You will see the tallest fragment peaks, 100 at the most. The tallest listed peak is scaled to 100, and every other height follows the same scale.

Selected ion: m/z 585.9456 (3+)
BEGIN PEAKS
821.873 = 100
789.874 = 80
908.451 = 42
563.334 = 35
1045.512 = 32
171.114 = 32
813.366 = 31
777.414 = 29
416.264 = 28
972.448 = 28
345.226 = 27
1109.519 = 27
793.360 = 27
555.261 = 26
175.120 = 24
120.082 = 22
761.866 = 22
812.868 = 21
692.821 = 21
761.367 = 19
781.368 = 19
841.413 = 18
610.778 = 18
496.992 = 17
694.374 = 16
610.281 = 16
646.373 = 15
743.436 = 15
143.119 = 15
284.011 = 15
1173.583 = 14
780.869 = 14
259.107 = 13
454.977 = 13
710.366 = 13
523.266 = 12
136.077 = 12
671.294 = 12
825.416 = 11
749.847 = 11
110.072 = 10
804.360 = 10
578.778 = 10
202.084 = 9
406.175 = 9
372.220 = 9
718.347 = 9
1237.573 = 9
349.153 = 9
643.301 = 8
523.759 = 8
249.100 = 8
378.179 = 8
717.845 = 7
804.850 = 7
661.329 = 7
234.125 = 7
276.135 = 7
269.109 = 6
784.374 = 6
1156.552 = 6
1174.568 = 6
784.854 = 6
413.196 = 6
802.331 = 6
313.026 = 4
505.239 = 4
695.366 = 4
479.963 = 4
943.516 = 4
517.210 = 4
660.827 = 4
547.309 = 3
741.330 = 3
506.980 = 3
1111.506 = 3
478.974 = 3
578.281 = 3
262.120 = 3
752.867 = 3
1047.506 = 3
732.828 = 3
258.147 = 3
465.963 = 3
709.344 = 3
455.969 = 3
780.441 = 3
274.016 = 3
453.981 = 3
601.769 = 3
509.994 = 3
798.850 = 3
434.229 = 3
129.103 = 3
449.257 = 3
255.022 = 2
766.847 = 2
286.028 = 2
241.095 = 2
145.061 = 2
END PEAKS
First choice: IGSNFQHMM[Oxidation]MFAGLR - weak; alternatively IGSNFQHM[Oxidation]MMFAGLR - very weak; alternatively IGSNFQHMMM[Oxidation]FAGLR - very weak
Localization is not certain.
Organism: Homo sapiens; Precursor neutral mass: 1754.815 Da
Fragment matches for the leading candidate:
110.072,imm(H)
120.082,imm(F)
143.119,a2
145.061,internal GS
171.114,b2
175.120,y1
202.084,internal SN
234.125,internal NF-CO
241.095,internal GSN-H2O
258.147,b3
259.107,internal GSN
262.120,internal NF
269.109,internal HM
276.135,internal FQ
345.226,y3
349.153,internal SNF
406.175,internal GSNF
413.196,internal FQH
416.264,y4
555.261,y9++
563.334,y5
610.778,y10-NH3++
660.827,y11-CH4SO++
692.821,y11++
694.374,y6
717.845,y12-CH4SO++
718.347,y12-CH4SO++ iso1
741.330,y12-NH3++
749.847,y12++
761.367,y13-CH4SO++
761.866,y13-CH4SO++ iso1
777.414,y7-CH4SO
784.374,b7
784.854,y13-NH3++
789.874,y14-CH4SO++
793.360,y13++
812.868,y14-H2O++
813.366,y14-NH3++
821.873,y14++
841.413,y7
908.451,y8-CH4SO
972.448,y8
1045.512,y9-CH4SO
1109.519,y9
1237.573,y10

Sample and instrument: The biological material was derived from Homo sapiens. Cleavage enzyme: trypsin. The fragments were produced by HCD.